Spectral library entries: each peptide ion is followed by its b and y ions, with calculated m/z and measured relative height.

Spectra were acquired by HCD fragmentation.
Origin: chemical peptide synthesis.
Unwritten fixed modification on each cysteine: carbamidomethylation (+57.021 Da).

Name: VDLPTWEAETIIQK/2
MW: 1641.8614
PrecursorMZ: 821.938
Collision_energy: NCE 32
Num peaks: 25
147.113 45 y1+
215.103 100 b2+
275.171 45 y2+
328.187 33 b3+
388.255 50 y3+
425.239 5 b4+
501.340 29 y4+
526.287 5 b5+
559.298 12 y9++
602.387 35 y5+
609.822 3 y10++
658.348 83 y11++
714.890 9 y12++
731.430 33 y6+
802.467 63 y7+
841.409 2 b7+
912.446 4 b8+
931.509 57 y8+
1117.589 59 y9+
1142.536 1 b10+
1218.636 36 y10+
1315.689 63 y11+
1368.705 1 b12+
1428.773 3 y12+
1543.800 4 y13+

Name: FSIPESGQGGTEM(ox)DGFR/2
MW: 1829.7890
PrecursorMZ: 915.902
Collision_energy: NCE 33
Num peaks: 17
175.119 35 y1+
235.108 34 b2+
379.209 73 y3+
494.236 8 y4+
629.262 5 y12++
641.271 8 y5+
742.310 100 y14++
770.314 8 y6+
798.852 5 y15++
871.361 6 y7+
928.383 21 y8+
985.404 57 y9+
1113.463 12 y10+
1170.484 27 y11+
1257.516 67 y12+
1386.559 15 y13+
1483.612 53 y14+

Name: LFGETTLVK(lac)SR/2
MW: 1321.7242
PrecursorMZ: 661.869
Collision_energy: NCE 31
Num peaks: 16
175.119 66 y1+
261.160 43 b2+
262.151 16 y2+
318.181 20 b3+
447.224 9 b4+
462.267 37 y3+
548.271 3 b5+
561.336 29 y4+
649.319 2 b6+
674.420 26 y5+
762.403 6 b7+
775.467 37 y6+
876.515 56 y7+
1005.557 13 y8+
1062.579 100 y9+
1209.647 7 y10+

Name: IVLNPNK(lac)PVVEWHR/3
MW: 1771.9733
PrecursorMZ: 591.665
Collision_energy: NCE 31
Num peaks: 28
156.593 1 y2++
175.119 25 y1+
213.160 73 b2+
249.632 1 y3++
312.178 7 y2+
314.154 4 y4++
326.244 5 b3+
363.688 2 y5++
413.222 12 y6++
426.253 4 b7++
440.287 5 b4+
461.748 10 y7++
498.257 17 y3+
561.806 10 y8++
618.828 3 y9++
627.300 23 y4+
651.382 2 b6+
667.354 67 y10++
724.376 6 y11++
726.368 26 y5+
780.918 1 y12++
825.437 8 y6+
851.499 5 b7+
922.489 100 y7+
1122.605 16 y8+
1236.648 4 y9+
1333.701 6 y10+
1447.744 1 y11+

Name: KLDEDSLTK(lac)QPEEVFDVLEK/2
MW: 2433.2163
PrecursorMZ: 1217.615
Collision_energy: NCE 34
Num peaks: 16
147.113 28 y1+
276.155 31 y2+
357.213 21 b3+
389.239 43 y3+
488.308 39 y4+
601.283 41 b5+
603.335 17 y5+
688.315 16 b6+
750.403 40 y6+
793.383 17 b13++
801.399 40 b7+
902.447 26 b8+
1102.563 40 b9+
1204.610 100 y10+
1230.621 99 b10+
1633.832 18 y13+

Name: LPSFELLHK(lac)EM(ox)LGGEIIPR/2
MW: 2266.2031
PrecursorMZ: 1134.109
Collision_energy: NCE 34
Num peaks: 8
175.119 32 y1+
211.144 7 b2+
272.172 100 y2+
298.176 10 b3+
574.287 7 b5+
741.425 6 y7+
854.509 9 y8+
1467.762 6 y12+

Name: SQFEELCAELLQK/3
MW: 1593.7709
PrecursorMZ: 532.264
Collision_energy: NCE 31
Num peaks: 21
147.113 49 y1+
194.631 1 y3++
216.098 100 b2+
275.171 47 y2+
363.166 27 b3+
388.255 48 y3+
431.229 15 y7++
487.771 1 y8++
492.209 26 b4+
501.340 54 y4+
621.251 56 b5+
630.382 51 y5+
701.419 96 y6+
734.336 12 b6+
861.450 35 y7+
894.366 3 b7+
965.403 2 b8+
974.534 3 y8+
1094.446 2 b9+
1103.577 2 y9+
1207.530 1 b10+

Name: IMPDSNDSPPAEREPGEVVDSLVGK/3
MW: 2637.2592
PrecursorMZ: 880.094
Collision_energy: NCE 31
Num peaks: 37
147.113 26 y1+
204.134 46 y2+
245.132 27 b2+
252.163 1 y5++
303.203 24 y3+
342.185 2 b3+
359.211 1 y7++
416.287 8 y4+
457.212 2 b4+
473.266 1 y9++
503.319 29 y5+
544.244 2 b5+
550.303 3 y11++
618.346 9 y6+
692.875 1 y13++
717.414 3 y7+
757.396 10 y14++
792.915 2 y15++
816.483 5 y8+
841.441 33 y16++
889.968 100 y17++
933.484 56 y18++
945.525 1 y9+
990.997 11 y19++
1048.019 6 y20++
1091.535 34 y21++
1099.599 7 y11+
1149.048 12 y22++
1197.575 62 y23++
1228.642 1 y12+
1246.584 1 b24++
1254.531 1 b12+
1384.743 1 y13+
1513.786 1 y14+
1681.875 1 y16+
1778.928 2 y17+
1865.960 1 y18+

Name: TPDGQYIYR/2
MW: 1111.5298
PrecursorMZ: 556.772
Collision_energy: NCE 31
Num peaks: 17
175.119 97 y1+
199.108 16 b2+
314.135 13 b3+
338.182 18 y2+
371.156 6 b4+
451.266 18 y3+
457.722 3 y7++
499.215 5 b5+
506.248 100 y8++
614.330 44 y4+
662.278 2 b6+
742.388 9 y5+
775.362 3 b7+
799.410 65 y6+
914.437 69 y7+
938.425 2 b8+
1011.489 14 y8+

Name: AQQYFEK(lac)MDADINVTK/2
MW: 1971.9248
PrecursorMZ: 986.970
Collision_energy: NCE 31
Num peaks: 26
147.113 20 y1+
200.103 100 b2+
248.160 40 y2+
328.162 63 b3+
347.229 18 y3+
461.272 46 y4+
491.225 22 b4+
574.356 37 y5+
638.293 6 b5+
668.327 1 y11++
689.383 12 y6+
760.420 30 y7+
767.336 5 b6+
823.393 1 y13++
875.447 35 y8+
951.451 2 y15++
967.452 1 b7+
1006.487 32 y9+
1098.492 1 b8+
1206.604 28 y10+
1213.519 1 b9+
1335.646 19 y11+
1482.714 24 y12+
1512.667 3 b12+
1645.778 17 y13+
1773.836 3 y14+